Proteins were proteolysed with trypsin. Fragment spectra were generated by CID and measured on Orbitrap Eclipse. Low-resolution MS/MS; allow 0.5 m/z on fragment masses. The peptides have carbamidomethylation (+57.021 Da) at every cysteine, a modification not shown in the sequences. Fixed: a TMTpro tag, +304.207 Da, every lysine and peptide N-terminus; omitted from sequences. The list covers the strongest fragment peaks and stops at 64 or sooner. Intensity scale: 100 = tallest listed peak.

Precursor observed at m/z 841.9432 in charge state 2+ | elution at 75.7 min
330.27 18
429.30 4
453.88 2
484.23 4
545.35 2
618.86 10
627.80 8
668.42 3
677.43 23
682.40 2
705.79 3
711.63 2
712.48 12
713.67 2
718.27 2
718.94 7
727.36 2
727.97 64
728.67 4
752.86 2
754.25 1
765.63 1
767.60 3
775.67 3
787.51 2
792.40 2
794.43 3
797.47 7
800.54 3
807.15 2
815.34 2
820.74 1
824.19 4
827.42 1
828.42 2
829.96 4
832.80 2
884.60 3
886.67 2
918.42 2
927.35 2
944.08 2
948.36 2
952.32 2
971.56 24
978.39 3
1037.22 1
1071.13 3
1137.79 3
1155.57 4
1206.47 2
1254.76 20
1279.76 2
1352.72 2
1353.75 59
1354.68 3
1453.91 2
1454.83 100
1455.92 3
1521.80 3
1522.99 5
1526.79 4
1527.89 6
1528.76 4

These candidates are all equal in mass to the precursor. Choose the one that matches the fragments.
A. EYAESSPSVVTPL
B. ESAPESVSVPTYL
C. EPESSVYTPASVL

EYAESSPSVVTPL (A).

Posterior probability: 99%
Fragment annotation:
330.27 → y3
429.30 → y4
668.42 → b3
712.48 → y7
713.67 → y7 13C
797.47 → b4
884.60 → b5
971.56 → b6
1155.57 → b8
1254.76 → b9
1353.75 → b10
1354.68 → b10 13C
1454.83 → b11
1455.92 → b11 13C